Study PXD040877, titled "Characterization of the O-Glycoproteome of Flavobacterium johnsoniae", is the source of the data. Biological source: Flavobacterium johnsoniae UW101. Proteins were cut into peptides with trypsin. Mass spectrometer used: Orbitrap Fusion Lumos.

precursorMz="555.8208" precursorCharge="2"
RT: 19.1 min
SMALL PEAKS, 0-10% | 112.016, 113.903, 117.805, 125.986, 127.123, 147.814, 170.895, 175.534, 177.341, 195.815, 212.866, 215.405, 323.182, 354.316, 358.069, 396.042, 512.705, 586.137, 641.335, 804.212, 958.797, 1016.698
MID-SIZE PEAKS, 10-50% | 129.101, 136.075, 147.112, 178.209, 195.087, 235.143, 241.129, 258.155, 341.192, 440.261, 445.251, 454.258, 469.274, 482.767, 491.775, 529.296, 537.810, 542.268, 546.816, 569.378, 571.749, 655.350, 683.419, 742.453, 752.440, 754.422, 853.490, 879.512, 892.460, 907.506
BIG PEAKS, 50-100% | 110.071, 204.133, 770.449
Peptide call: TRVVIGGSHGK
How sure: confident, 99%
Modified residues: none
Molecular formula: C47H83N17O14
Calculated mass: 1109.6305 Da
Share of listed intensity explained: 63%
Protein: Cytoplasmic peptidoglycan synthetase domain protein (Fjoh_0414, A5FMW6)
Protein positions: 104-114
Organism: Flavobacterium johnsoniae
Measured neutral mass: 1109.627 Da
Fragment ions: 147.112 y1 | 204.133 y2 | 341.192 y3 | 542.268 y6 | 655.350 y7 | 754.422 y8 | 853.490 y9 | 258.155 b2 | 569.378 b5 | 683.419 b7 | 770.449 b8 | 907.506 b9 | 454.258 b9++ | 482.767 b10++ | 129.101 y1-H2O | 323.182 y3-H2O | 241.129 b2-NH3 | 752.440 b8-H2O | 445.251 b9-H2O++ | 742.453 a8 | 879.512 a9 | 546.816 parent-H2O++ | 195.087 int HG | 110.071 imm H